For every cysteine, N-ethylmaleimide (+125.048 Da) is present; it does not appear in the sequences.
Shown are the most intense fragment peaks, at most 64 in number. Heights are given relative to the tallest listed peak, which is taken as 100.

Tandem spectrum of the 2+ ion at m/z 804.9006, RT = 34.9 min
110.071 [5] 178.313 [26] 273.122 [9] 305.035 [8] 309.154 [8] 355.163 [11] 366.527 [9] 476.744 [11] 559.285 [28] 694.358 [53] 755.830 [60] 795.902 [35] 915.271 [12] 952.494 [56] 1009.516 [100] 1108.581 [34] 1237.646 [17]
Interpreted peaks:
273.122  b3
355.163  b4-NH3
476.744  y9++
559.285  y5
795.902  parent-H2O++
952.494  y9
1009.516  y10
1108.581  y11
Possible identities:
#1 QGSVEVGPPAQPGETR | 90%
PTMs: none | Calculated mass: 1607.7903 Da | Error: -2.3 ppm | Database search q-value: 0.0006 | Order taken from the database: Q1-S3, V4-E5, P8-Q11, P12-R16

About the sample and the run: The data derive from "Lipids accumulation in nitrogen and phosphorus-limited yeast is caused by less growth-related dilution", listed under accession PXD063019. Organisms in this study: Yarrowia lipolytica and Rhodotorula toruloides. Proteolysis was carried out with trypsin. Precursors were fragmented using HCD.